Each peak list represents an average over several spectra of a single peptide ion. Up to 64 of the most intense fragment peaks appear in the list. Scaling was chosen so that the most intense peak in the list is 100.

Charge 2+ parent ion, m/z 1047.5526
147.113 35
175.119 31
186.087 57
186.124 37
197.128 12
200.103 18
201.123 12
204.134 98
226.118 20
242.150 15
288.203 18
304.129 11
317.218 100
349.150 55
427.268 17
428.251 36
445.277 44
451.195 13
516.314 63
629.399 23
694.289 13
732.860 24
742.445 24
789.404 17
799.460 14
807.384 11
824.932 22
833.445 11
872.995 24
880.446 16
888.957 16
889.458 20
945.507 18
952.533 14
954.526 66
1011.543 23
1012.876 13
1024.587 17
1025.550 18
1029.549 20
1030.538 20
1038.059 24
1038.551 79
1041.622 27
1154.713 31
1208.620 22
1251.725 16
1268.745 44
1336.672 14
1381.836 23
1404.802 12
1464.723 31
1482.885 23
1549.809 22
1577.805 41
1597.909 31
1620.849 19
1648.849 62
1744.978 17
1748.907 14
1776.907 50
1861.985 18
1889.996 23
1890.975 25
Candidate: AN[+0.9840]YFN[+0.9840]TLNLRQQLAQLGK
Probability: 99%
Chemical formula: C93H148N26O29
Monoisotopic mass: 2093.0906 Da
Bond coverage: 14 of 17
From protein: Ketol-acid reductoisomerase (NADP(+)) (ilvC, P05793)
Organism: Escherichia coli
Order not shown by the fragments: A1-N2, R10-Q12
What each peak is: y1 at 147.113; y2-H2O at 186.124; internal AQ at 200.103; y2 at 204.134; internal QL at 242.150; y3 at 317.218; y4-H2O at 427.268; y4-NH3 at 428.251; y4 at 445.277; y5 at 516.314; y6 at 629.399; y14^2 at 799.460; y15^2 at 872.995; b15-H2O^2 at 880.446; b15^2 at 889.458; y16-H2O^2 at 945.507; y16^2 at 954.526; y9-NH3 at 1024.587; precursor-H2O^2 at 1038.551; y9 at 1041.622; y10 at 1154.713; y11-NH3 at 1251.725; y11 at 1268.745; y12 at 1381.836; y13 at 1482.885; y14 at 1597.909; y15 at 1744.978; b16 at 1890.975

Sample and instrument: Taxonomy: Escherichia coli. Fragmentation: HCD.